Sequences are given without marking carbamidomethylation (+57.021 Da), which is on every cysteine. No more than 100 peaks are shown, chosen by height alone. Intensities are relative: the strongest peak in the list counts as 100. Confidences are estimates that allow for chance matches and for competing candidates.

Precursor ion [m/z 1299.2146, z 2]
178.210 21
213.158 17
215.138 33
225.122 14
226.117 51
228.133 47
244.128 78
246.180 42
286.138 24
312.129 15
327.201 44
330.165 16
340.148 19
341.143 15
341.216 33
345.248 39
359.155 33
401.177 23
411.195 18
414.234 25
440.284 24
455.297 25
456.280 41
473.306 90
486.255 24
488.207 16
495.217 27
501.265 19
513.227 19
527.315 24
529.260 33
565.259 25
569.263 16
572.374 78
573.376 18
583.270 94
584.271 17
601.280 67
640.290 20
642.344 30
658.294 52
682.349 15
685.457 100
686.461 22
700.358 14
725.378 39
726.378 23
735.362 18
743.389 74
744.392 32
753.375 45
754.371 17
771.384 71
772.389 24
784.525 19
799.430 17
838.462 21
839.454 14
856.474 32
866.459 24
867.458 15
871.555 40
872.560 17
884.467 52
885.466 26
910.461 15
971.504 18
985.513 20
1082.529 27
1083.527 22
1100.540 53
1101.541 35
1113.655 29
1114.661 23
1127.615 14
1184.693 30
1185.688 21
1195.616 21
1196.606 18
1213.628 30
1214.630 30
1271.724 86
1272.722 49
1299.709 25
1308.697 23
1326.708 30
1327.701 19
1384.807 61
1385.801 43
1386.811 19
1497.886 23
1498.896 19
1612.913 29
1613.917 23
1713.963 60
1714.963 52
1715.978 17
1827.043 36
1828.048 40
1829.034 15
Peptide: EIDKDGIITDILSANQSVLVQVVK
How sure: firm
Runners-up: -
PTMs: none
Formula: C114H197N29O39
Error: -6.8 ppm
Backbone bonds with an ion: 18 of 23
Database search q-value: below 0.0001
Precursor neutral mass: 2596.415 Da
Peaks accounted for: VL internal at 213.158, a2 at 215.138, b2-H2O at 225.122, VQ internal at 228.133, DK internal at 244.128, y2 at 246.180, DGI internal at 286.138, VQV internal at 327.201, a3 at 330.165, b3-H2O at 340.148, LVQ internal at 341.216, y3 at 345.248, DKD internal at 359.155, SANQ internal at 401.177, KDGI internal at 414.234, VLVQ internal at 440.284, y4-H2O at 455.297, y4-NH3 at 456.280, y4 at 473.306, b4 at 486.255, y5 at 572.374, y5 13C at 573.376, b5-H2O at 583.270, b5-H2O 13C at 584.271, b5 at 601.280, b6-H2O at 640.290, b6 at 658.294, y6 at 685.457, y6 13C at 686.461, a7 at 743.389, a7 13C at 744.392, b7-H2O at 753.375, b7-H2O 13C at 754.371, b7 at 771.384, b7 13C at 772.389, y7 at 784.525, a8 at 856.474, b8-H2O at 866.459, b8-H2O 13C at 867.458, y8 at 871.555, y8 13C at 872.560, b8 at 884.467, b8 13C at 885.466, b9 at 985.513, b10-H2O at 1082.529, b10-H2O 13C at 1083.527, b10 at 1100.540, b10 13C at 1101.541, y10 at 1113.655, y10 13C at 1114.661, y11 at 1184.693, y11 13C at 1185.688, b11-H2O at 1195.616, b11 at 1213.628, b11 13C at 1214.630, y12 at 1271.724, y12 13C at 1272.722, b12-H2O at 1308.697, b12 at 1326.708, b12 13C at 1327.701, y13 at 1384.807, y13 13C at 1385.801, y13 13C2 at 1386.811, y14 at 1497.886, y14 13C at 1498.896, y15 at 1612.913, y15 13C at 1613.917, y16 at 1713.963, y16 13C at 1714.963, y16 13C2 at 1715.978, y17 at 1827.043, y17 13C at 1828.048

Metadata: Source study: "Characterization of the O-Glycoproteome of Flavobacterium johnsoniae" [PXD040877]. The sample comes from Flavobacterium johnsoniae UW101. Sample details: strain: UW101; material: soluble fraction; extract: SDS-PAGE gel bands, trypsin digest. The protease used was trypsin. Tandem mass spectra were obtained on Orbitrap Fusion Lumos.